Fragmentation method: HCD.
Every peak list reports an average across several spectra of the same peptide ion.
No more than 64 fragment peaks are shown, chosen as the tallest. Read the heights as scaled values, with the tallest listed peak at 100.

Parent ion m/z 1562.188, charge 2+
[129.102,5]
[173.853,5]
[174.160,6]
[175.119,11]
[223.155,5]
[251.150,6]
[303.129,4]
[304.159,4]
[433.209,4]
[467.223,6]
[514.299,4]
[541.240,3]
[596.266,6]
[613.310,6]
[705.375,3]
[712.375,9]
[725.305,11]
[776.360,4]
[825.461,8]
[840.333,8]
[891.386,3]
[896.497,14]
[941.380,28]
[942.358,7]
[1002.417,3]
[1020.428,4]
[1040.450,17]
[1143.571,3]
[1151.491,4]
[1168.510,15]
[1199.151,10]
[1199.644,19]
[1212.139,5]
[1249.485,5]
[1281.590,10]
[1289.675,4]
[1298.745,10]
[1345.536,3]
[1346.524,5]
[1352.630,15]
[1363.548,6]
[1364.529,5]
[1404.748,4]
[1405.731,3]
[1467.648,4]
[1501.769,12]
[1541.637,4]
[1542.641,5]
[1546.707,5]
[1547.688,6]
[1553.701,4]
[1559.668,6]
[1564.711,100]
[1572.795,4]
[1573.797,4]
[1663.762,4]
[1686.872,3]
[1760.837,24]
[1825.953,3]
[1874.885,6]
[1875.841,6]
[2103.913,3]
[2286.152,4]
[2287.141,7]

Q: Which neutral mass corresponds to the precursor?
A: That works out to 3122.361 Da: (m/z − 1.00728) × 2.

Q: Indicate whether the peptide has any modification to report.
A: None.

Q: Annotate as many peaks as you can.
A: y1 +R at 175.119, y2 +E at 304.159, y3 +Y at 467.223, y4 +E at 596.266, y5 +E at 725.305, y6 +D at 840.333, y7 +T at 941.380, y8 +V at 1040.450, y9 +Q at 1168.510, y10 +L at 1281.590, y11 +A at 1352.630, y12 +D at 1467.648, y13 +P at 1564.711, y14 +V at 1663.762, y15 +P at 1760.837, y16 +N at 1874.885, y18 +ND at 2103.913, b4 at 433.209, b7 +SQQ at 776.360, b8 +D at 891.386, b9 +E at 1020.428, b11 +ND at 1249.485, b12 +N at 1363.548, b14 +PV at 1559.668, y9-NH3 at 1151.491, y13-H2O at 1546.707, y13-NH3 at 1547.688, b9-H2O at 1002.417, b12-H2O at 1345.536, b12-NH3 at 1346.524, b14-H2O at 1541.637, b14-NH3 at 1542.641, b12 isotope at 1364.529

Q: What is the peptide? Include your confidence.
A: SMLTSQQDENDNPVPDALQVTDEEYER
Est. probability: 0.99
Competing matches: none found

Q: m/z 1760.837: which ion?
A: That's y15 at m/z 1760.837, in other words the last 15 residues (PVPDALQVTDEEYER), charge 1+.

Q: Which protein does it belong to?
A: Regulatory ATPase RavA (ravA, P31473), residues 188 to 214.

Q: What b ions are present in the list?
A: b4, b7, b8, b9, b11, b12 and b14.